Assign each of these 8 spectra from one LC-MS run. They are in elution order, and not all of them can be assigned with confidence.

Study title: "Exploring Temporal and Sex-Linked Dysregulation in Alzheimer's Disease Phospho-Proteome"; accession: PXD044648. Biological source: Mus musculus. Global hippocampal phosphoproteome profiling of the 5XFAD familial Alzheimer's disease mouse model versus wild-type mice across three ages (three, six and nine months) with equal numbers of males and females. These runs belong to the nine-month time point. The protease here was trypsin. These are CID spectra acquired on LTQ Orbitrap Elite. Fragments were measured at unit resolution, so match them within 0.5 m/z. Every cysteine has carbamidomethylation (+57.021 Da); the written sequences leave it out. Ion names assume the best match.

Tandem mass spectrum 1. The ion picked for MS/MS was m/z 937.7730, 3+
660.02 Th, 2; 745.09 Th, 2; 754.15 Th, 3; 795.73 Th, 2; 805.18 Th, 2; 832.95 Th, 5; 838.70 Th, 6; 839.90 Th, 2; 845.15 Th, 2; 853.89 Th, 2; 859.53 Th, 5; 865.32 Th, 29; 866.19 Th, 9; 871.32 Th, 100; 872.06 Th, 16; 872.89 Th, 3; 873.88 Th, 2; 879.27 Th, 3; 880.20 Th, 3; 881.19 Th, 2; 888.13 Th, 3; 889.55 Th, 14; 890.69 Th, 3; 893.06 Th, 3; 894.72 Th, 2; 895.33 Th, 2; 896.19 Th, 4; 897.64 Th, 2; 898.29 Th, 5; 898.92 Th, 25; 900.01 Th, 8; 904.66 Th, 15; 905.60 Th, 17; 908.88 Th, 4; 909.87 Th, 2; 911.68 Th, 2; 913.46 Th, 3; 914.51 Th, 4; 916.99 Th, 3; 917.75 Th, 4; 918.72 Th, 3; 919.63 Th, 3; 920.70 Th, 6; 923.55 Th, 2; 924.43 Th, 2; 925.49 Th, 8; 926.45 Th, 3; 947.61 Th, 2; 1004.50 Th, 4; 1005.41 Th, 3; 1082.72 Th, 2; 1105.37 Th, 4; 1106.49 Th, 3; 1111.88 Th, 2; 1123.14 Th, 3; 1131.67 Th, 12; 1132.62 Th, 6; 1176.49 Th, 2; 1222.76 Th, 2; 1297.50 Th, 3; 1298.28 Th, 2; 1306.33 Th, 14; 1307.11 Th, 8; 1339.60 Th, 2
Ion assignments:
871.32 y25(3+) or y26-H3PO4(3+)
905.60 y18(2+)
904.66 b17(2+)
1306.33 y25(2+) or y26-H3PO4(2+)
1131.67 y22(2+)
1105.37 y11
1106.49 y11+i
Match: TVPAT[Phospho]PPRTGS[Phospho]PLTVATGNDQAATEAK [low, 55%]; T[Phospho]VPATPPRTGS[Phospho]PLTVATGNDQAATEAK [very low, 15%]; TVPAT[Phospho]PPRTGSPLT[Phospho]VATGNDQAATEAK [very low, 10%]; TVPATPPRTGS[Phospho]PLT[Phospho]VATGNDQAATEAK [very low, 5%]
Organism: Mus musculus

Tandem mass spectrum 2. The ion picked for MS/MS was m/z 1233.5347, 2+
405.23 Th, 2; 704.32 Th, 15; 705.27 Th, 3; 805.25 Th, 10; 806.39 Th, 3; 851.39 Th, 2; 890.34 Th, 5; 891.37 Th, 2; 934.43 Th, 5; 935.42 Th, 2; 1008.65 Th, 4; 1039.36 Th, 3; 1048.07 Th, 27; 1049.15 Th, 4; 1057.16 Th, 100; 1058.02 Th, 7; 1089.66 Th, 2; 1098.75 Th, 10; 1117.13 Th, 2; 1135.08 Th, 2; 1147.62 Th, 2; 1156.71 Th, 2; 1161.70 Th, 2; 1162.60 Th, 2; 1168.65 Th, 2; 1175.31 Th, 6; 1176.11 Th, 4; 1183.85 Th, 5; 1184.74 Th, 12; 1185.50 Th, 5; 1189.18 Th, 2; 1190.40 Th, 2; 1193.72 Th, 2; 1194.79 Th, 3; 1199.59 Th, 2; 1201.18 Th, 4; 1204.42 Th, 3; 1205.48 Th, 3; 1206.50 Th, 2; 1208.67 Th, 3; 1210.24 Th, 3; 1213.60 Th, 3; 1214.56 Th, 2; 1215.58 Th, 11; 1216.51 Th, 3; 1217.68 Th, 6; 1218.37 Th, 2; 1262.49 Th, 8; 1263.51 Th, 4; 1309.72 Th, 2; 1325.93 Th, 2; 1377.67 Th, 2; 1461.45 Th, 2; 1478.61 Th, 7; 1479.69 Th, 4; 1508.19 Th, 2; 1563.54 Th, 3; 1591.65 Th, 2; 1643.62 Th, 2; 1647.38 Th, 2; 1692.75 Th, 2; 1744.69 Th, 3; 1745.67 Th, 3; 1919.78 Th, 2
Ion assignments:
1057.16 y19(2+)
1048.07 y19-H2O(2+)
704.32 y6
1184.74 prec-H3PO4(2+)
805.25 y7
1098.75 y20-H3PO4(2+)
1262.49 y11
1478.61 y13
934.43 y8
890.34 b9-H3PO4
1479.69 y13+i
1263.51 y11+i
1008.65 y18(2+)
806.39 y7+i
705.27 y6+i
1204.42 b11
1744.69 b16-H2O
1563.54 b15-H3PO4
1377.67 y12
1147.62 y20(2+)
891.37 b9-H3PO4+i
1643.62 b15-H2O
1591.65 y14
935.42 y8+i
1692.75 y15
405.23 y3
Match: GDT[Phospho]PPPETITDTNLETPSDTER [very high, 98%]
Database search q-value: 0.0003
Organism: Mus musculus

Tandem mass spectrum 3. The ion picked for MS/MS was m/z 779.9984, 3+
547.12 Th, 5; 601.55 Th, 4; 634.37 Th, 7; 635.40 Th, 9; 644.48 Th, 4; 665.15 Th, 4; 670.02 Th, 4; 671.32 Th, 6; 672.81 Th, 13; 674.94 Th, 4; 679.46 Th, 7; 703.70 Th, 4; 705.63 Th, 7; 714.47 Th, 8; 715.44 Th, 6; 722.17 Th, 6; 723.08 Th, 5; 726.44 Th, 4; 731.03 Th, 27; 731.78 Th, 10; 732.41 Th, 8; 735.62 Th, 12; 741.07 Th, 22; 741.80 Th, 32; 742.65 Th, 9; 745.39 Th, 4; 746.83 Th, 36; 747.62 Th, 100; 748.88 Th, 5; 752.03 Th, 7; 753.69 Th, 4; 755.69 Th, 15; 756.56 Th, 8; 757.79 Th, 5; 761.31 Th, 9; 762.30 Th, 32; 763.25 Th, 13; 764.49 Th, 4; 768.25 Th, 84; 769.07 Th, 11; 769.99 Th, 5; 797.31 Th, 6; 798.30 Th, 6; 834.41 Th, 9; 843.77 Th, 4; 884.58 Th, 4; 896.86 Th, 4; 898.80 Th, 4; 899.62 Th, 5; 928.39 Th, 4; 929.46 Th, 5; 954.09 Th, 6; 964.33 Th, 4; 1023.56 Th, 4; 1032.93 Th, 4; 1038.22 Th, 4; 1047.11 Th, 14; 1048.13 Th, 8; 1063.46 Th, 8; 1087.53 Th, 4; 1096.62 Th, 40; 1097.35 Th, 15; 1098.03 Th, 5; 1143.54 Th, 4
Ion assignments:
747.62 prec-H3PO4(3+)
1096.62 b19(2+)
762.30 b14-H2O(2+)
1047.11 b18(2+)
834.41 y14(2+)
635.40 b12-H2O(2+)
634.37 y5
797.31 y6
671.32 b6
964.33 y7
928.39 b8
1143.54 b10
Match: VAELEEEQSQGSSS[Phospho]YSDWVK [very low, 30%]; VAELEEEQSQGSS[Phospho]SYSDWVK [very low, 25%]; VAELEEEQSQGS[Phospho]SSYSDWVK [very low, 25%]; VAELEEEQSQGSSSYS[Phospho]DWVK [very low, 5%]
Organism: Mus musculus

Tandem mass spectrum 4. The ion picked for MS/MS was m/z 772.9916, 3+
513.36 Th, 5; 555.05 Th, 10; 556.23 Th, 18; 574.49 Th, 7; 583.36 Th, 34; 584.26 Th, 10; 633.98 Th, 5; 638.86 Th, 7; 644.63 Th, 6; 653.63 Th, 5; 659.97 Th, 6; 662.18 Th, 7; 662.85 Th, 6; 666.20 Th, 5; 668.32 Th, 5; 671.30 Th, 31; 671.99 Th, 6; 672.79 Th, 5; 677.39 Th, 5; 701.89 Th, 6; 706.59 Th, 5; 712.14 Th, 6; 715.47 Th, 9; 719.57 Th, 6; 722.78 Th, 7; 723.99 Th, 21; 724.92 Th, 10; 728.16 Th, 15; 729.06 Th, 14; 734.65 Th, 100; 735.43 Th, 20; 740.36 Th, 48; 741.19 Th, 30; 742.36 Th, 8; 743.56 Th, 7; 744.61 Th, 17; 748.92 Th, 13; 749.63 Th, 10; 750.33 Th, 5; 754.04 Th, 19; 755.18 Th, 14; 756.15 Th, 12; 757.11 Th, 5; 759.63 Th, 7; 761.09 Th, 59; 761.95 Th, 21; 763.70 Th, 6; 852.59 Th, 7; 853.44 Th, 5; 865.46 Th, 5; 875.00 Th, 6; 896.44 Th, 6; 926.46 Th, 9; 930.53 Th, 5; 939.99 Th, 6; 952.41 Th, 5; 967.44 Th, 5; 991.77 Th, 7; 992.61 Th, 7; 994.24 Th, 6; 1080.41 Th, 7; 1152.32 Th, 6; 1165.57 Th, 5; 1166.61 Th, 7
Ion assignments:
740.36 prec-H3PO4(3+)
583.36 y11(2+)
926.46 b18-H2O(2+)
852.59 y8
1152.32 b11
994.24 b9
896.44 b9-H3PO4
967.44 y9
633.98 y12(2+)
666.20 b7-H3PO4
1165.57 y11
853.44 y8+i
Match: AAS[Phospho]ADS[Phospho]TTEGTPTDGFTVLSTK [moderate, 75%]

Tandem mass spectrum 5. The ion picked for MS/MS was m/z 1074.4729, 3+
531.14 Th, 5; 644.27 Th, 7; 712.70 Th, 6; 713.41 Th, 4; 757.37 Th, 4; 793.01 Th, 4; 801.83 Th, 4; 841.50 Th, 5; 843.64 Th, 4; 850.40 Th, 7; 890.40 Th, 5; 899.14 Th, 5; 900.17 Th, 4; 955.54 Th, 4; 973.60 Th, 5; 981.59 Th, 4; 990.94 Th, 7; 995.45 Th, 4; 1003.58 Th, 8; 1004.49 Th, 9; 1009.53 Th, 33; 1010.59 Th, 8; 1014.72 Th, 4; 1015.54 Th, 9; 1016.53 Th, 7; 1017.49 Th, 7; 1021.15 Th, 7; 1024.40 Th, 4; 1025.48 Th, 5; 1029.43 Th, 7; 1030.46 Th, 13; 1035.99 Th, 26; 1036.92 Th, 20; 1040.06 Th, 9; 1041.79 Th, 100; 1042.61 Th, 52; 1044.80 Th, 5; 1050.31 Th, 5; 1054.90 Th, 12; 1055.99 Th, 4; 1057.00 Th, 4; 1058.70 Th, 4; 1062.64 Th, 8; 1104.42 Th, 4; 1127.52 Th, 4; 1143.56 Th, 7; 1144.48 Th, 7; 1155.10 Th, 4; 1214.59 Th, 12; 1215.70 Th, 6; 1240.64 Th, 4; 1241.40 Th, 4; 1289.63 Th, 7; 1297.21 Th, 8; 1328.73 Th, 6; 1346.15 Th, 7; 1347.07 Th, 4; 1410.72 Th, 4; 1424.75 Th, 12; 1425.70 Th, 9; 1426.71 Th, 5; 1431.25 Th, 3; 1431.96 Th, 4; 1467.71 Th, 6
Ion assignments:
1041.79 prec-H3PO4(3+)
1054.90 b19-H3PO4(2+)
1424.75 y12
1214.59 y10
1004.49 b17(2+)
1425.70 y12+i
1040.06 b18(2+)
1015.54 y8
1297.21 b23-H3PO4(2+)
1289.63 b22(2+)
1143.56 y9
850.40 b15-H3PO4(2+)
644.27 y5
1346.15 b23(2+)
990.94 b18-H3PO4(2+)
1215.70 y10+i
757.37 y6
1410.72 b24(2+)
1240.64 b22-H3PO4(2+)
955.54 b17-H3PO4(2+)
793.01 y13(2+)
Match: S[Phospho]VVNS[Phospho]PHHSTQSDTCPLAQEEILEINR [very low, 20%]; SVVNS[Phospho]PHHSTQS[Phospho]DTCPLAQEEILEINR [very low, 20%]; SVVNS[Phospho]PHHS[Phospho]TQSDTCPLAQEEILEINR [very low, 15%]; SVVNS[Phospho]PHHST[Phospho]QSDTCPLAQEEILEINR [very low, 10%]

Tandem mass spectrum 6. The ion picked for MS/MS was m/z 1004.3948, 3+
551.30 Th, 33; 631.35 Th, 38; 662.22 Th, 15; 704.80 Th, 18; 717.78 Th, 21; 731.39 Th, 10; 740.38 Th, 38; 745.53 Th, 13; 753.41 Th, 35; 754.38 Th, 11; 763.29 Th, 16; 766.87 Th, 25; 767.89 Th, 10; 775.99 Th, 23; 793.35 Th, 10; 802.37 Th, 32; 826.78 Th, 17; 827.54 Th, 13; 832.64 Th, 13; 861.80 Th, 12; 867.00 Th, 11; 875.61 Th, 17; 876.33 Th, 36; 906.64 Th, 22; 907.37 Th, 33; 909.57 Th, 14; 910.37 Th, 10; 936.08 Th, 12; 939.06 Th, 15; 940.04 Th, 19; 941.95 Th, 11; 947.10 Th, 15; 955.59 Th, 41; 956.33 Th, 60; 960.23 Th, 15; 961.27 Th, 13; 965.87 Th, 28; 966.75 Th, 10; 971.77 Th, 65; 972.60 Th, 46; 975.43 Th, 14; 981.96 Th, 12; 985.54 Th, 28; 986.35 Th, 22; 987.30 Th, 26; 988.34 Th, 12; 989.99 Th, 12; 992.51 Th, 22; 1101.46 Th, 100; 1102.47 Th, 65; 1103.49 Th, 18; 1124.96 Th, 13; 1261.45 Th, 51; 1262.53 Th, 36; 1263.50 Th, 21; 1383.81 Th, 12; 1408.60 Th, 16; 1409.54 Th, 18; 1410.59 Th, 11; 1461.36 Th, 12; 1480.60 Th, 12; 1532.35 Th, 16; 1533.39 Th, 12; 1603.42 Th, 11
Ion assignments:
1101.46 y10
1102.47 y10+i
971.77 prec-H3PO4(3+)
1261.45 y11
955.59 b16(2+) or b17-H3PO4(2+)
631.35 y11(2+)
740.38 y13(2+)
1262.53 y11+i
876.33 y8
753.41 b14-H3PO4(2+)
551.30 y10(2+)
802.37 b14(2+)
987.30 y9-NH3
766.87 b13(2+) or y14-H2O(2+)
775.99 y14(2+) or b7-H3PO4
906.64 b16-H3PO4(2+)
717.78 b13-H3PO4(2+)
704.80 y12(2+)
875.61 b15(2+)
826.78 b15-H3PO4(2+)
763.29 y7
1532.35 b13
1408.60 y12
1124.96 b19(2+)
832.64 y15(2+)
1461.36 b12
1383.81 b24(2+)
1533.39 b13+i
988.34 y9-NH3+i
1603.42 b14
731.39 b12(2+) or y13-H2O(2+)
793.35 b14-H2O(2+)
Match: ATDS[Phospho]HS[Phospho]DSEEELAAFCPQLDDSTVAR [very low, 25%]; ATDS[Phospho]HSDS[Phospho]EEELAAFCPQLDDSTVAR [very low, 15%]; ATDSHS[Phospho]DS[Phospho]EEELAAFCPQLDDSTVAR [very low, 15%]; AT[Phospho]DSHS[Phospho]DSEEELAAFCPQLDDSTVAR [very low, 10%]

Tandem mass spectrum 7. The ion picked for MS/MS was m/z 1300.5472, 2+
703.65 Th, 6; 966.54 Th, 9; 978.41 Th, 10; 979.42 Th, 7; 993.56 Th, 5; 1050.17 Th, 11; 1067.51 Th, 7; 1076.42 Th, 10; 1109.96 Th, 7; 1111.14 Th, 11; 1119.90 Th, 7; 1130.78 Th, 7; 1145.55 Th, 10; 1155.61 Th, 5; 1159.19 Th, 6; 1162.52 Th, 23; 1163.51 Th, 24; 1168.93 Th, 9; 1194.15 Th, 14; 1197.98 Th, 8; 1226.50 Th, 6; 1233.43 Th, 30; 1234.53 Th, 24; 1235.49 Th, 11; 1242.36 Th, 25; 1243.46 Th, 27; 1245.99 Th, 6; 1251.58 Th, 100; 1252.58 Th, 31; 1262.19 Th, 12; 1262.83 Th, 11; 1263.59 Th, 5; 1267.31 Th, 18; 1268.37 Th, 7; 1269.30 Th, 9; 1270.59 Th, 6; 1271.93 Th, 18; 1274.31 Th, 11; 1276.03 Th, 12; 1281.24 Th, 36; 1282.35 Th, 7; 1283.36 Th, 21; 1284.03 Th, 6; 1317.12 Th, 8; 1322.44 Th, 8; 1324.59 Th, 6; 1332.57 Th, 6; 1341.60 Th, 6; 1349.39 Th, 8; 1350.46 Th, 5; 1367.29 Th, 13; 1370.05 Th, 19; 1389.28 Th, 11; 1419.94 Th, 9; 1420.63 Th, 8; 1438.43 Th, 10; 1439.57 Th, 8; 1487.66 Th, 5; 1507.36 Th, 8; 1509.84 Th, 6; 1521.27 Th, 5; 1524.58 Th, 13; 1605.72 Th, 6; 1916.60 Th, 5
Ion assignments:
1251.58 prec-H3PO4(2+)
1233.43 y12
1234.53 y12+i
1162.52 y11
1524.58 b15-H3PO4
1367.29 b12
1438.43 b13
978.41 y9
1145.55 y11-NH3
1269.30 b12-H3PO4
1439.57 b13+i
1349.39 b12-H2O
979.42 y9+i
1916.60 y18
Match: EKEPAEGNES[Phospho]SEAPSPVNAMNSFV [moderate, 75%]; EKEPAEGNESS[Phospho]EAPSPVNAMNSFV [very low, 15%]
Organism: Mus musculus

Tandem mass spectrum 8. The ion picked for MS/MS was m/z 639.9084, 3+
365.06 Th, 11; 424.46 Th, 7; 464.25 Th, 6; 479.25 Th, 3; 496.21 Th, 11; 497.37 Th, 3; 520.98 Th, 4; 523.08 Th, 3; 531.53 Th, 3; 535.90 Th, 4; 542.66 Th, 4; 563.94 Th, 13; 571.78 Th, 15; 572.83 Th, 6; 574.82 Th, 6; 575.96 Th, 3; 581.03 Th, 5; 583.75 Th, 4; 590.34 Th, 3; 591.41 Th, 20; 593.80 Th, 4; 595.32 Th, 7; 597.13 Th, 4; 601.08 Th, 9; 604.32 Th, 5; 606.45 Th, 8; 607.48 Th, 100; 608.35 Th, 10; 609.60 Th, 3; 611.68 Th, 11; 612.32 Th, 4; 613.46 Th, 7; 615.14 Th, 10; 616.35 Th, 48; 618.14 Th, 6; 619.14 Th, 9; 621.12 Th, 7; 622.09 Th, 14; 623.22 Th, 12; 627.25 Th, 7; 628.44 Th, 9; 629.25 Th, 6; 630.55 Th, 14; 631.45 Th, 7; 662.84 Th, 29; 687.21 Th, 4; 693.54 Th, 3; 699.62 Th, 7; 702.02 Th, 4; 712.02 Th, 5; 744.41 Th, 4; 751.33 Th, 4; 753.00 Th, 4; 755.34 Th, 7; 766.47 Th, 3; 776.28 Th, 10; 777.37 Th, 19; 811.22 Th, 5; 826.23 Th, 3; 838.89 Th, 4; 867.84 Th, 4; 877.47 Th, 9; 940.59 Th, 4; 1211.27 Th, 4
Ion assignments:
607.48 prec-H3PO4(3+)
662.84 b12-H3PO4(2+)
777.37 b13(2+)
571.78 b10(2+)
563.94 y9(2+)
496.21 y4
365.06 y3
776.28 y6
877.47 b15-H2O(2+)
619.14 y10-H2O(2+)
628.44 y10(2+)
606.45 b11-H3PO4(2+)
751.33 y12(2+)
1211.27 b11-H3PO4
497.37 y4+i
Match: ATDEDMQS[Phospho]LAS[Phospho]LMSMK [moderate, 75%]; AT[Phospho]DEDMQSLAS[Phospho]LMSMK [very low, 20%]
Organism: Mus musculus